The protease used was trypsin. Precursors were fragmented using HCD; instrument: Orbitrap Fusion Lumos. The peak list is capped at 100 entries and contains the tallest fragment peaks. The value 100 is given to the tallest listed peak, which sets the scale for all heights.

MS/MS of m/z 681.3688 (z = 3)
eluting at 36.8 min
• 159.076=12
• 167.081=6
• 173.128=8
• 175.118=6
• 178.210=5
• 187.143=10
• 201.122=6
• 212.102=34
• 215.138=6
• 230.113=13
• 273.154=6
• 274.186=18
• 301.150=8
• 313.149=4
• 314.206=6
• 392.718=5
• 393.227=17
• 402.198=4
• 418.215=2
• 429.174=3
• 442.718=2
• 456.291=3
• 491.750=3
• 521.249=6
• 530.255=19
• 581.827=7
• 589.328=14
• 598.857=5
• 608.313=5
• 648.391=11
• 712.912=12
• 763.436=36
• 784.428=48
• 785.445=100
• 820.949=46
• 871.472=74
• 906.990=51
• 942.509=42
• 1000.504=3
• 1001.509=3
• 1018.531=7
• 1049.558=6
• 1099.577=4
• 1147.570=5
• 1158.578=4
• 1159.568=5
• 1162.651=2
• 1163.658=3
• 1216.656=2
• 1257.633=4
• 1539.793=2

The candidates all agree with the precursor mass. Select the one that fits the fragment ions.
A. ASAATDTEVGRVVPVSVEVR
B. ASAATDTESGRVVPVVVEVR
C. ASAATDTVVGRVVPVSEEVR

Option A. The b and y ion matches total 20 for A, 13 for B and 12 for C.

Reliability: 99%
Assigned peaks:
159.076,b2
175.118,y1
212.102,b3-H2O
230.113,b3
273.154,a4
274.186,y2
301.150,b4
393.227,y7++
402.198,b5
521.249,b11-H2O++
530.255,b11++
589.328,y5
598.857,y11++
648.391,y12++
712.912,y13++
763.436,y14++
785.445,y7
820.949,y15++
871.472,y16++
906.990,y17++
942.509,y18++
1158.578,b12
1257.633,b13
Probable co-eluting peptide: TLESFPSGSPAIR/2 at m/z 681.36, with b2 215.138, y4 456.291, y8 784.428, y10 1018.531, y11 1147.570